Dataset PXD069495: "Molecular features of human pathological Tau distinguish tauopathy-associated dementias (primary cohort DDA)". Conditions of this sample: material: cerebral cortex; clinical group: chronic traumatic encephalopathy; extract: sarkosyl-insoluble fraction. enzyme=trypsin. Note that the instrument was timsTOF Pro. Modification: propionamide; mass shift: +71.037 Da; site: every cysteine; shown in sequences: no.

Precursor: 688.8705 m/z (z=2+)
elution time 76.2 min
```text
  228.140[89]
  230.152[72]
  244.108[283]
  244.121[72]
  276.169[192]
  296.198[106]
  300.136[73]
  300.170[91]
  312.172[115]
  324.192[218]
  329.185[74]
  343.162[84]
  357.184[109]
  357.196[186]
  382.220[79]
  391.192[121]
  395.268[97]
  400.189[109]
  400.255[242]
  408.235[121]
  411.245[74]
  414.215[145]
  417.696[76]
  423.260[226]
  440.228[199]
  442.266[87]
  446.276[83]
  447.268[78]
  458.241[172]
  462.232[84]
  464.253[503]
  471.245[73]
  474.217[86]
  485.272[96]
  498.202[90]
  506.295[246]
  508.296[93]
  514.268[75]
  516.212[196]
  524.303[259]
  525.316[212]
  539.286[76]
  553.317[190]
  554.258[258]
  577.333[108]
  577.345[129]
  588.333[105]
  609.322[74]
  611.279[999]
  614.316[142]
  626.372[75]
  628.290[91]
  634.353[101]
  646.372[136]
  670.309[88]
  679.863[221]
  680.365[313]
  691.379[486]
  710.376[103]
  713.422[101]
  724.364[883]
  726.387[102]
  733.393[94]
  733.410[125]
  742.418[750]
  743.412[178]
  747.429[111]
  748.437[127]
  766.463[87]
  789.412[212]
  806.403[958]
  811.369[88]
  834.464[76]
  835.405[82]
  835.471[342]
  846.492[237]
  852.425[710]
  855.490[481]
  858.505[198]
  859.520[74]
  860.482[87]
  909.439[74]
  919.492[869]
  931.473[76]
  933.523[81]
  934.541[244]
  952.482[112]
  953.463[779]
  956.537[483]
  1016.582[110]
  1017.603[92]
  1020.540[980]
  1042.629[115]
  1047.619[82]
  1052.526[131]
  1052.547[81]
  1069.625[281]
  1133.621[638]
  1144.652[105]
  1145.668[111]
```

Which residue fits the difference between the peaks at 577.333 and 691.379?
The difference is 114.046, which corresponds to asparagine (N), residue mass 114.043.

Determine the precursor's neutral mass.
It is 1375.726 Da, since (m/z − 1.00728) × 2 gives that value.

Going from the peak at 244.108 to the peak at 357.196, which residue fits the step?
The spacing comes out at 113.088. That corresponds to leucine or isoleucine (L/I), residue mass 113.084.

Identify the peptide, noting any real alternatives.
GWLTIS[Formyl]NIGIM[Oxidation]K
Estimated probability: 90%

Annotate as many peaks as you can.
230.152: y2-64; 244.108: b2; 343.162: internal IS[Formyl]N; 357.196: b3; 400.255: y4-64; 440.228: b4-18; 458.241: b4; 464.253: y4; 553.317: b5-18; 577.333: y5; 679.863: precursor-18^2; 680.365: precursor-18^2 iso1; 691.379: y6; 806.403: y7; 855.490: y8-64; 919.492: y8; 952.482: b9-18; 953.463: b9-17; 956.537: y9-64; 1020.540: y9; 1069.625: y10-64; 1133.621: y10

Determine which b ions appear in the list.
b2, b3 and b4.

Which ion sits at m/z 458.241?
For m/z 458.241, the assignment is b4: the first 4 residues (GWLT), charge 1+.